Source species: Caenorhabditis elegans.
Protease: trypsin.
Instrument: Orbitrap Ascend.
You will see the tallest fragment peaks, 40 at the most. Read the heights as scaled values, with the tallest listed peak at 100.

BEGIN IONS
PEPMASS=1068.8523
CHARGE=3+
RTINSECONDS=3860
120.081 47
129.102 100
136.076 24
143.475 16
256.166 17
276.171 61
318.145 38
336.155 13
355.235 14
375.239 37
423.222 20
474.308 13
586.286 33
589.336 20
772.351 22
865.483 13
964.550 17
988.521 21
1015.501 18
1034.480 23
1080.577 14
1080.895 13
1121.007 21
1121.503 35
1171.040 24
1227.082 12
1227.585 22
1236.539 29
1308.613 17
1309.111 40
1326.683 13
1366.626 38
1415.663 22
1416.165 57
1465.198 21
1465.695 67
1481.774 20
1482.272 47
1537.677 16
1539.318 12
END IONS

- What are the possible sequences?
  FKVVDYLVSC(cam)SGALKDSVSDYVADYFEK (very strong)

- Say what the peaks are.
  423.222,y3
586.286,y4
772.351,y6
1034.480,y8
1236.539,y10
1537.677,y13
1121.007,y20++
1227.082,y22++
1308.613,y23++
1415.663,y25++
276.171,b2
375.239,b3
474.308,b4
589.336,b5
865.483,b7
964.550,b8
1465.198,b26++
129.102,y1-H2O
120.081,F immonium
136.076,Y immonium
1121.503,y20++ isotope
1227.585,y22++ isotope
1309.111,y23++ isotope
1416.165,y25++ isotope
1465.695,b26++ isotope

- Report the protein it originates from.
  Condensin complex subunit 1 (dpy-28, Q9U2M1), residues 107 to 134.

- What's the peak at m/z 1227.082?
  Identity of m/z 1227.082: y22++ - the last 22 residues (LVSCSGALKDSVSDYVADYFEK), charge 2+.

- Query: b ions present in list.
  b2, b3, b4, b5, b7, b8 and b26.

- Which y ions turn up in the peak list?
  y3, y4, y6, y8, y10, y13, y20, y22, y23 and y25.